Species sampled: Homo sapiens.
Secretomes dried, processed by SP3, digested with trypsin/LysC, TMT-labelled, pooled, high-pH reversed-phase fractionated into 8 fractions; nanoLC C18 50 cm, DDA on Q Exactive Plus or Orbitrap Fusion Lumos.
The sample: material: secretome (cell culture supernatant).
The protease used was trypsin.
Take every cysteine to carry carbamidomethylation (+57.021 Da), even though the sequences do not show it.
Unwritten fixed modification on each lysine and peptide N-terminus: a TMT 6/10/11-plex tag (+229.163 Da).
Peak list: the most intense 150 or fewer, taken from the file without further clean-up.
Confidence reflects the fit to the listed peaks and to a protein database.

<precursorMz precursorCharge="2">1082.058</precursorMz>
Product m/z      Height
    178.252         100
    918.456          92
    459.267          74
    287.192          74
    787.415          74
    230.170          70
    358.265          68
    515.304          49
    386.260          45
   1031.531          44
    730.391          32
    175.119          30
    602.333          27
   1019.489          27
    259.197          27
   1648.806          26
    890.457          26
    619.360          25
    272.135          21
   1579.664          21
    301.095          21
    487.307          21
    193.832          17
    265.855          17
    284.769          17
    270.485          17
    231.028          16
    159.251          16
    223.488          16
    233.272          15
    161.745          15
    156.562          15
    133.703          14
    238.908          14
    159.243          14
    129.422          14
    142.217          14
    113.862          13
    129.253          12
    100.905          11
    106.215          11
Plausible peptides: {"GVESQGMLLCASIEGINR": 0.99}
PTMs: only the fixed ones
Elemental formula: C87[13C]4H156N25[15N]O30S2
Calculated mass: 2162.1027 Da
Cleavages seen: 11 of 17
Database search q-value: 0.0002
Measured neutral mass: 2162.101 Da
Order taken from the database: C10-E14, G15-N17
Assigned peaks: 175.119 y1, 230.170 tag ion, 259.197 a1, 272.135 y2-NH3, 287.192 b1, 358.265 a2, 386.260 b2, 459.267 y4, 487.307 a3, 515.304 b3, 602.333 b4, 730.391 b5, 787.415 b6, 890.457 a7, 918.456 b7, 1019.489 y9, 1031.531 b8, 1648.806 y15